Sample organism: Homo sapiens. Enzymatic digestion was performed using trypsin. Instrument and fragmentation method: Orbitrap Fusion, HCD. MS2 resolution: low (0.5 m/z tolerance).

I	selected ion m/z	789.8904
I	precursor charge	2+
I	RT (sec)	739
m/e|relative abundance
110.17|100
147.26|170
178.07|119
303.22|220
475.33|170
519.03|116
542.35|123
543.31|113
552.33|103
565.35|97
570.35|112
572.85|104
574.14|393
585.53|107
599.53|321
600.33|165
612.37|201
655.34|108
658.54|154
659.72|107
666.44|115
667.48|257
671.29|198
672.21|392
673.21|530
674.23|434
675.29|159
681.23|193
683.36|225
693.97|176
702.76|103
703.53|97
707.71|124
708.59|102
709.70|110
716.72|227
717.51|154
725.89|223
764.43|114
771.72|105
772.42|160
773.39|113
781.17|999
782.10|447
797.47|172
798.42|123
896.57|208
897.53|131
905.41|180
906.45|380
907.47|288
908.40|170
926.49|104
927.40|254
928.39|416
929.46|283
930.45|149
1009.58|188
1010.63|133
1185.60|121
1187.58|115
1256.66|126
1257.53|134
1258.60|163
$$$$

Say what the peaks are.
y1 +K: 147.26
y3 +GV: 303.22
y5 +GD: 475.33
y6 +H: 612.37
y7 +K[Carbamidomethyl]: 797.47
y8 +V: 896.57
y9 +L: 1009.58
y10^2+ +H: 574.14
b5: 570.35
b6 +L: 683.36
b12^2+: 667.48
b7-H2O: 764.43
b11-H2O: 1258.60
a6: 655.34
p-H2O^2+: 781.17
imm(H): 110.17
y8 iso1: 897.53
y9 iso1: 1010.63

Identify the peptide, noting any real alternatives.
EMGDHLVK[Carbamidomethyl]HGDGVK (fairly confident)

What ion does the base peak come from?
The ion observed at m/z 781.17 is p-H2O^2+. It represents the whole peptide after loss of water.